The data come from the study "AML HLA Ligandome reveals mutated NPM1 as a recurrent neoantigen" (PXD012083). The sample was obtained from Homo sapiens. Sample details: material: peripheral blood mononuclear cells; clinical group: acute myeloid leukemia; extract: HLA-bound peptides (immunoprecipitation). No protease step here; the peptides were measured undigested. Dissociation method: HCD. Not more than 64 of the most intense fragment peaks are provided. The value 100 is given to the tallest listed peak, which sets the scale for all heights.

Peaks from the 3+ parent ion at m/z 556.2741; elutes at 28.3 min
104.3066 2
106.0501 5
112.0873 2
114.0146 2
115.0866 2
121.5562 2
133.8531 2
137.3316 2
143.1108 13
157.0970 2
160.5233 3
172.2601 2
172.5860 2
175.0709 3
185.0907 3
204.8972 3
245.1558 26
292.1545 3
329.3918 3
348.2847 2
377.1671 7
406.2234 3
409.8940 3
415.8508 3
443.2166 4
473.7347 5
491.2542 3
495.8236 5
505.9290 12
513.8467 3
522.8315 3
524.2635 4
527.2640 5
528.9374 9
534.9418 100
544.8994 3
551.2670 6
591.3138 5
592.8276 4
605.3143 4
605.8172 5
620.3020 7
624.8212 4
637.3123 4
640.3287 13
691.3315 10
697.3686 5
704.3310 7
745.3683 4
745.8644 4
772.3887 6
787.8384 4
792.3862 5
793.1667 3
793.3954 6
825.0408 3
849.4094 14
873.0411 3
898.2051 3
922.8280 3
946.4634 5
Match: RRM[Oxidation]FGGPGTASRPSSS - probable, 90%
Formula: C67H111N25O23S; Precursor mass error: -0.0 ppm; Cleavages seen: 6 of 15; Taxon: Homo sapiens; Order not fixed by the main ion series: R1-G6, T9-A10, S11-R12, P13-S15
Annotation: y(1) = 106.0501 | y(4) = 377.1671 | y(6) = 620.3020 | y(8) = 792.3862 | y(9) = 849.4094 | y(10) = 946.4634 | y(10)²⁺ = 473.7347 | b(10)²⁺ = 524.2635 | y(2)-H2O = 175.0709 | b(3)-NH3 = 443.2166 | b(6)-NH3 = 704.3310 | b(12)-NH3²⁺ = 637.3123 | b(15)-H2O²⁺ = 772.3887 | precursor-CH4SO³⁺ = 534.9418 | imm R-NH3 = 112.0873